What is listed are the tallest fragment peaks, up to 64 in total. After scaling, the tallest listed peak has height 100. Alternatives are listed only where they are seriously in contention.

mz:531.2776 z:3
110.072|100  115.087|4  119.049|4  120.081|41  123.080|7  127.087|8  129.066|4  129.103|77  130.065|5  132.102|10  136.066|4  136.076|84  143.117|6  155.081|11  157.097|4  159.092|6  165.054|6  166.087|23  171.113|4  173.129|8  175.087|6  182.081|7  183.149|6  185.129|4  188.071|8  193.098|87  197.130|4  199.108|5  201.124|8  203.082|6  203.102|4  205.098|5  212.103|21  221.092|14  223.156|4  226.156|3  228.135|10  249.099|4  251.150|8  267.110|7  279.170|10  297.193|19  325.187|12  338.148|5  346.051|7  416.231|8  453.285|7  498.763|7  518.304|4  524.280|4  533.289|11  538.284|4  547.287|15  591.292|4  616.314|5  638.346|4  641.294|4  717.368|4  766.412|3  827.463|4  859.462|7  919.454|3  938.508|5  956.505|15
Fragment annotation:
166.087 y1 +F
279.170 y2 +L
416.231 y3 +H
616.314 y5 +AE
717.368 y6 +T
919.454 y8 +TT
221.092 b2 +GY
524.280 b11^2
203.082 b2-18
193.098 a2
127.087 internal PG-28
143.117 internal GL-28
155.081 internal PG
171.113 internal GL
203.102 internal TT
212.103 internal PGG
223.156 internal HL-28
228.135 internal GGL
249.099 internal EH-18
251.150 internal HL
267.110 internal EH
325.187 internal PGGL
338.148 internal AEH
453.285 internal PGGLK
110.072 immonium H
120.081 immonium F
136.076 immonium Y
Ranking:
1) GYPGGLKTTTAEHLF, very high, 98%
Modifications: none; Calculated mass: 1590.8042 Da; Mass error: +4.2 ppm; Intensity explained: 62%; Cleavages seen: 8 of 14; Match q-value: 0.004; Protein: Large ribosomal subunit protein uL13 (rplM, A0A0K2GC42); Location: 79-93; Measured neutral mass: 1590.811 Da; Stretches of unproven order: G1-Y2, P3-K7

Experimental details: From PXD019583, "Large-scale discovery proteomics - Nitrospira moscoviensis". Sample from Nitrospira moscoviensis. The sample: strain: M-1; genome: NZ_CP011801.1; material: cells; medium: NOB mineral salts medium with nitrite; setting: membrane bioreactor, steady state; extract: membrane protein fraction (DDM solubilised). Protein digestion was performed with chymotrypsin. Instrument used: Q Exactive.